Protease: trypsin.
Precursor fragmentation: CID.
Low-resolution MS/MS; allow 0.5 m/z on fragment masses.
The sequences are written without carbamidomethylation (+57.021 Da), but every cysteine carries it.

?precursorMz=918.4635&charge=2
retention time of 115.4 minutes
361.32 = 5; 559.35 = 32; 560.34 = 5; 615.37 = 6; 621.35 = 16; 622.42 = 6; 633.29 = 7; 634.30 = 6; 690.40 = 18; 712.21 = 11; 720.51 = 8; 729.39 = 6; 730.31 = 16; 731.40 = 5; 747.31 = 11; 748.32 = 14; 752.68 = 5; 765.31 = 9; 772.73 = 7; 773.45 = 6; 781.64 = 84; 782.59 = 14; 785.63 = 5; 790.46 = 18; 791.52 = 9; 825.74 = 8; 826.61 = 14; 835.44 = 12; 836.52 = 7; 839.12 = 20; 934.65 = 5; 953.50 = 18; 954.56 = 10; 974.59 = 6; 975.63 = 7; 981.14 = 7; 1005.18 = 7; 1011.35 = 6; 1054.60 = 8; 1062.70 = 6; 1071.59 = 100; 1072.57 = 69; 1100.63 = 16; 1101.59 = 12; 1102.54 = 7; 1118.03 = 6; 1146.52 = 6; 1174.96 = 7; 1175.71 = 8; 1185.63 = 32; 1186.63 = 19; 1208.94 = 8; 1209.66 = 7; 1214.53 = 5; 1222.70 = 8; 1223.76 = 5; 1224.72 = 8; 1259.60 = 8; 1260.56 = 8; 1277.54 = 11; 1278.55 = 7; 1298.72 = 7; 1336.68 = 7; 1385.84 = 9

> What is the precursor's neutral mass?
1834.912 Da, where the mass equals 2 times (m/z − 1.00728).

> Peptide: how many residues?
17 residues in total.

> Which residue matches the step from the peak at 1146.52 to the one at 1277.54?
Gap of 131.02 observed, consistent with residue mass 131.04 for methionine (M).

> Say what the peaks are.
361.32 → y3
559.35 → y5
690.40 → y6
974.59 → y9
1071.59 → y10
1185.63 → y11
1298.72 → y12
1385.84 → y13
765.31 → b7
1146.52 → b11
1277.54 → b12
1054.60 → y10-17
633.29 → b6-18
747.31 → b7-18
748.32 → b7-17
1259.60 → b12-18
1260.56 → b12-17
560.34 → y5 iso1
1072.57 → y10 iso1
1186.63 → y11 iso1
1278.55 → b12 iso1

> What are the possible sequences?
1. YGTESLNPNGLMPTTLK, very strong, 99%

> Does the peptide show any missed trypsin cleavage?
It has none.

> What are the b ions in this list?
b7, b11 and b12.

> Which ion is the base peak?
m/z 1071.59 corresponds to y10, i.e. the last 10 residues (PNGLMPTTLK), charge 1+.